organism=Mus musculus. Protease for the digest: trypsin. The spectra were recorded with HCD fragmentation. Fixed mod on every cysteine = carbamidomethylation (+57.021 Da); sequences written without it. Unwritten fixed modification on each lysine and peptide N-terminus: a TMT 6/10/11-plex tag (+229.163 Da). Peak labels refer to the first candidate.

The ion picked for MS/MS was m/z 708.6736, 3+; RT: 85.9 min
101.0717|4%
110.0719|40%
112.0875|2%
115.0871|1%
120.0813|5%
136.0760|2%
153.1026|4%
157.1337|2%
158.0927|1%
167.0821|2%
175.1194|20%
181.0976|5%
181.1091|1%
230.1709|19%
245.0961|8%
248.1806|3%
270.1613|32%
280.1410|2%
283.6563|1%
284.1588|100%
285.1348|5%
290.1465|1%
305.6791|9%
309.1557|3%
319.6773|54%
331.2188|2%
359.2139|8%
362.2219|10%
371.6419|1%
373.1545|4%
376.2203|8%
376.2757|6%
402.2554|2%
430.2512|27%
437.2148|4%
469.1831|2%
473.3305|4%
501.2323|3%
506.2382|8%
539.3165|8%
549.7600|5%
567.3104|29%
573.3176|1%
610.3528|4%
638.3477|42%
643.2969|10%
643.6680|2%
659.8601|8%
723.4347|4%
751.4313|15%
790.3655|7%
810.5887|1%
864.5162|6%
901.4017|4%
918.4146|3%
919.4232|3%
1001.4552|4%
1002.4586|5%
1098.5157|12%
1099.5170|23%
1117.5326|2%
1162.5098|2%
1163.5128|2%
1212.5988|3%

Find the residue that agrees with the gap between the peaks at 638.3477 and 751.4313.
Difference 113.0836, in line with leucine or isoleucine (L/I) (residue mass 113.0841).

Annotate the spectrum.
175.1194 y1, 290.1465 y2, 437.2148 y3, 359.2139 b1, 430.2512 b2, 567.3104 b3, 284.1588 b3++, 638.3477 b4, 319.6773 b4++, 751.4313 b5, 376.2203 b5++, 864.5162 b6, 158.0927 y1-NH3, 506.2382 y4-H3PO4, 643.2969 y5-H3PO4, 790.3655 y6-H3PO4, 1162.5098 y9-H3PO4, 331.2188 a1, 402.2554 a2, 539.3165 a3, 610.3528 a4, 723.4347 a5, 245.0961 int(PM[+15.9949]), 280.1410 int(AHA), 285.1348 int(FH), 373.1545 int(PM[+15.9949]Q), 101.0717 Imm-Q, 110.0719 Imm-H, 112.0875 Imm-R-NH3, 120.0813 Imm-F, 230.1709 tag ion, 1163.5128 y9-H3PO4 13C

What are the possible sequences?
EAHAILPM[+15.9949]QFHS[+79.9663]FDR
How sure: 99%
Next best: nothing close

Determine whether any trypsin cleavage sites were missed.
Zero.